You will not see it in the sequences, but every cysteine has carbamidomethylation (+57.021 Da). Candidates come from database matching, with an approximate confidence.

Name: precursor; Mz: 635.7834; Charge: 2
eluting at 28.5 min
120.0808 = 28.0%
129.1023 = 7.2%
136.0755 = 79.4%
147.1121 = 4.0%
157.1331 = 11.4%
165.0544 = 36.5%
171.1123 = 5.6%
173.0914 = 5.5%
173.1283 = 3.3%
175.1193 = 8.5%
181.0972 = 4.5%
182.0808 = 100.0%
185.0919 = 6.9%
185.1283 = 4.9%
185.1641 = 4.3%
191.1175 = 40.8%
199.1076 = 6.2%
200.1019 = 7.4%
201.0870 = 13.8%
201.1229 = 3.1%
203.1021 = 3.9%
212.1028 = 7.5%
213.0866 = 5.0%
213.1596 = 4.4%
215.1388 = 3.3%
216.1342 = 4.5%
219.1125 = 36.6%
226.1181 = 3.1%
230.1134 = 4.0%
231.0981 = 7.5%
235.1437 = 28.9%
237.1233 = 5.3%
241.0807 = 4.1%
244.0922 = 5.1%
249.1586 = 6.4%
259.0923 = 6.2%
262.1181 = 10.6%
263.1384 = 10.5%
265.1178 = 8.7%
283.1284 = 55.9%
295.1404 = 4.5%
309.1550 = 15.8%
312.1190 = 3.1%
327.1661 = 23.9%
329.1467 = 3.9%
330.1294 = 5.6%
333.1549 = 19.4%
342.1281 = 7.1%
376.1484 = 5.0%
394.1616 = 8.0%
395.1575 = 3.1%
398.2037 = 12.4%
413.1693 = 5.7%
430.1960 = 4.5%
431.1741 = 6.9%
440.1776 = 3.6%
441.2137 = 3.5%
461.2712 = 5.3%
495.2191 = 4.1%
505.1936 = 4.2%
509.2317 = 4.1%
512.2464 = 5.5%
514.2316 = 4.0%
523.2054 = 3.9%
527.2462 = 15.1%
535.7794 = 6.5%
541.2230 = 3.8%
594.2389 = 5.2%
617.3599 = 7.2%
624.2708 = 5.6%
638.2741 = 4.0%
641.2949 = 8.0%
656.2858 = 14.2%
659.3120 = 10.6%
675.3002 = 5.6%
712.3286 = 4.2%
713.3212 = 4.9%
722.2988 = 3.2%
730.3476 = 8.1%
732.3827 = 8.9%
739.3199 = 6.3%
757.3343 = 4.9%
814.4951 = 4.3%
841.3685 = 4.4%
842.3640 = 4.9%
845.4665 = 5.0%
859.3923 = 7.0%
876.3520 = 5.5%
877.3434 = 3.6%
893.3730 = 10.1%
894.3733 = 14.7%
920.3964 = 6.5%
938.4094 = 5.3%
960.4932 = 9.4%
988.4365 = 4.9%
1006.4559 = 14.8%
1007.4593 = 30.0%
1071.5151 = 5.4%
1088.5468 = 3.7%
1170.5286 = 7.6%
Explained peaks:
182.0808  y1 +Y
283.1284  y2 +T
938.4094  y8
219.1125  b2 +AF
333.1549  b3 +N
659.3120  b6 +PTQ
730.3476  b7 +A
859.3923  b8 +E
988.4365  b9 +E
265.1178  y2-H2O
394.1616  y3-H2O
523.2054  y4-H2O
594.2389  y5-H2O
722.2988  y6-H2O
920.3964  y8-H2O
514.2316  b5-NH3
713.3212  b7-NH3
842.3640  b8-NH3
191.1175  a2
171.1123  PT-CO internal
173.0914  AE-CO internal
181.0972  PT-H2O internal
199.1076  PT internal
200.1019  QA internal
201.0870  AE internal
203.1021  ET-CO internal
212.1028  NP internal
213.0866  ET-H2O internal
230.1134  TQ internal
231.0981  ET internal
241.0807  EE-H2O internal
259.0923  EE internal
262.1181  FN internal
309.1550  PTQ-H2O internal
312.1190  AEE-H2O internal
327.1661  PTQ internal
329.1467  QAE internal
330.1294  AEE internal
398.2037  PTQA internal
430.1960  TQAE internal
431.1741  AEET internal
527.2462  PTQAE internal
656.2858  PTQAEE internal
120.0808  F immonium
136.0755  Y immonium
Matches:
  AFNPTQAEETY (very strong)
Modified residues: none; Chemical formula: C56H79N13O21; Theoretical neutral mass: 1269.5513 Da; Intensity explained: 62%; Cleavages seen: 7 of 10; Protein: Photosystem II D2 protein (psbD, P56761); Protein positions: 235-245; Species: Arabidopsis thaliana; Precursor neutral mass: 1269.552 Da

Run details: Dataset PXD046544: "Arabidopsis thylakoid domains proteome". Sample species: Arabidopsis thaliana. Thylakoids from rosettes solubilised with digitonin, fractions pelleted by differential centrifugation; short SDS-PAGE, in-gel trypsin digestion; C18 nanoLC 60 min gradient, Q Exactive HF data-dependent MS/MS, iRT peptides spiked. Sample conditions: strain: Col-0; genotype: wild type; material: thylakoid grana fraction. Protease for the digest: trypsin. Fragmented using HCD.